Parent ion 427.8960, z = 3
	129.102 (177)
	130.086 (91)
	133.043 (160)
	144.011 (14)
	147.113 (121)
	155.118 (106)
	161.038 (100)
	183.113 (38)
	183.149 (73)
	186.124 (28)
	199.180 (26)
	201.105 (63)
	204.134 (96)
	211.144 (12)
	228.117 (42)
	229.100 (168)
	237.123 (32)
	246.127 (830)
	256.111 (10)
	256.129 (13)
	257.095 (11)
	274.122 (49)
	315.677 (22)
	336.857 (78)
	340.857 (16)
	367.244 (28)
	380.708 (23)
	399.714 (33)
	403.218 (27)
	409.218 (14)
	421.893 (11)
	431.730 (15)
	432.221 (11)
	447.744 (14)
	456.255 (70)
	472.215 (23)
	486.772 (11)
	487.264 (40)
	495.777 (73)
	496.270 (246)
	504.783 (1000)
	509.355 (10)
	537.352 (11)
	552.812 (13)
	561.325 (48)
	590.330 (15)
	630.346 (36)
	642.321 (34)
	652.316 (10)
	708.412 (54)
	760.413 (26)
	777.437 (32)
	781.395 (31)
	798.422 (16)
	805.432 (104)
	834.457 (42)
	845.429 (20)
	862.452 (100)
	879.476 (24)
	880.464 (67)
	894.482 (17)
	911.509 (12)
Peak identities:
y10 2+: 504.783
a2: 246.127
y10-NH3 2+: 496.270
y1-H2O: 129.102
a1: 133.043
y1: 147.113
y2: 204.134
y1-NH3: 130.086
y10 3+: 336.857
internal LP-CO: 183.149
y10-H2O 2+: 495.777
y9 2+: 456.255
b2: 274.122
y11 2+: 561.325
y7: 642.321
y8 2+: 399.714
y8-NH3: 781.395
internal PIR: 367.244
y2-H2O: 186.124
y5: 472.215
y9-NH3: 894.482
y8: 798.422
y9-NH3 2+: 447.744
y11-NH3 2+: 552.812
internal LP: 211.144
y9: 911.509
internal PIRGI: 537.352
parent-H2O 3+: 421.893
b2-H2O: 256.111
Ranking:
1. C(cam)LPIRGID(-h2o)GNGK - 85%
PTMs: carbamidomethylation on C1 and dehydration on D8 | Monoisotopic mass: 1280.6659 Da | Precursor error: +0.2 ppm | Explained intensity: 72% | Bonds covered: 8 of 11 | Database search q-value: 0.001 | Neutral mass: 1280.666 Da | Order not shown by the fragments: G6-I7, D8-N10

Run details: Enzymatic digestion was performed using trypsin. Acquisition: HCD on Orbitrap Exploris 480.